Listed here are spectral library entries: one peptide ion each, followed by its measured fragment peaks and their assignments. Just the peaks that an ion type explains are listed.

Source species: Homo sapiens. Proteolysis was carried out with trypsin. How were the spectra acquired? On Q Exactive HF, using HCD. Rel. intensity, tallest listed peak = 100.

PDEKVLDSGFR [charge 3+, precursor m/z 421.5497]
#1 (120.08,40.0) immonium F
#2 (158.09,16.5) y1-NH3
#3 (175.12,43.0) y1
#4 (185.09,13.9) a2
#5 (213.09,23.5) b2
#6 (217.08,11.2) int(DE-CO)
#7 (240.13,24.6) int(EK-H2O)
#8 (245.08,6.2) int(DE)
#9 (258.14,5.2) int(EK)
#10 (305.16,7.6) y2-NH3
#11 (322.19,5.8) y2
#12 (339.20,5.0) int(EKV-H2O)
#13 (342.13,16.4) b3
#14 (355.16,7.5) int(DEK-H2O)
#15 (357.21,7.3) int(EKV)
#16 (362.18,4.8) y3-NH3
#17 (373.17,5.0) int(DEK)
#18 (379.21,17.4) y3
#19 (449.21,8.1) y4-NH3
#20 (466.24,100.0) y4
#21 (470.22,11.4) b4
#22 (472.24,12.4) int(DEKV)
#23 (551.28,7.9) b5-H2O
#24 (563.26,5.3) y5-H2O
#25 (569.29,6.1) b5
#26 (581.27,70.3) y5
#27 (676.34,5.4) y6-H2O
#28 (694.35,56.5) y6
#29 (793.42,34.3) y7
#30 (921.51,5.0) y8
Posterior probability: 0.90

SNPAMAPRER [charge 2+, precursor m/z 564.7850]
#1 (141.10,60.7) int(PA-CO)
#2 (169.10,95.0) int(PA)
#3 (174.09,12.1) a2
#4 (175.12,75.4) y1
#5 (185.06,23.2) b2-NH3
#6 (202.08,100.0) b2
#7 (212.10,8.2) int(NP)
#8 (254.16,8.7) int(PR)
#9 (282.11,12.5) b3-NH3
#10 (299.13,28.9) b3
#11 (304.16,10.7) y2
#12 (342.18,13.3) a4
#13 (353.14,27.6) b4-NH3
#14 (370.17,28.5) b4
#15 (455.73,9.2) y8-NH3²⁺
#16 (464.25,54.2) y8²⁺
#17 (540.29,57.1) y4-NH3
#18 (557.32,29.3) y4
#19 (611.33,45.7) y5-NH3
#20 (628.35,32.8) y5
#21 (742.37,77.7) y6-NH3
#22 (759.39,34.6) y6
#23 (813.40,55.4) y7-NH3
#24 (825.41,7.8) b8
#25 (830.43,25.8) y7
#26 (910.45,30.3) y8-NH3
#27 (926.45,8.4) a9
#28 (927.48,44.6) y8
#29 (954.44,9.7) b9
Posterior probability: 0.99

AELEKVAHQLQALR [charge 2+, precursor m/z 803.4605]
#1 (173.09,13.1) a2
#2 (175.12,28.4) y1
#3 (201.09,40.9) b2
#4 (225.12,6.2) int(EL-H2O)
#5 (228.17,5.1) int(KV)
#6 (240.13,25.4) int(EK-H2O)
#7 (243.13,22.0) int(EL)
#8 (258.14,10.5) int(EK)
#9 (314.17,29.3) b3
#10 (359.24,8.4) y3
#11 (371.23,7.2) int(LEK)
#12 (415.22,6.2) a4
#13 (443.21,19.1) b4
#14 (470.30,6.6) int(LEKV)
#15 (487.30,6.0) y4
#16 (582.36,5.9) y10²⁺
#17 (600.38,19.4) y5
#18 (652.37,17.7) b6-H2O
#19 (670.38,21.8) b6
#20 (703.42,6.6) y12²⁺
#21 (728.44,30.4) y6
#22 (741.41,10.1) b7
#23 (865.50,58.6) y7
#24 (919.52,6.2) y8-NH3
#25 (936.54,100.0) y8
#26 (1035.61,67.2) y9
#27 (1163.70,21.2) y10
#28 (1292.75,14.1) y11
Posterior probability: 0.99

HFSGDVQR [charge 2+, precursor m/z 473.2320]
#1 (120.08,10.8) immonium F
#2 (158.09,6.8) y1-NH3
#3 (175.12,28.3) y1
#4 (206.09,44.7) b4-H2O²⁺
#5 (235.11,3.5) int(FS)
#6 (257.14,80.2) a2
#7 (260.09,6.6) int(SGD)
#8 (285.13,62.5) b2
#9 (286.15,14.3) y2-NH3
#10 (303.18,3.7) y2
#11 (402.25,49.4) y3
#12 (544.21,5.5) b5
#13 (574.29,14.2) y5
#14 (644.30,4.5) y6-NH3
#15 (661.33,100.0) y6
#16 (790.39,7.0) y7-H2O
#17 (791.37,4.2) y7-NH3
#18 (808.39,96.1) y7
Posterior probability: 0.99

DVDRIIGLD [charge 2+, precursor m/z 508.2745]
#1 (134.05,56.1) y1
#2 (187.11,82.2) a2
#3 (304.15,11.8) y3
#4 (486.23,46.1) b4
#5 (571.32,14.5) a5
#6 (599.32,25.5) b5
#7 (668.41,10.5) y6-H2O
#8 (686.42,12.7) y6
#9 (769.42,100.0) b7
#10 (801.45,34.1) y7
#11 (854.51,35.5) a8
#12 (882.51,11.5) b8
Posterior probability: 0.99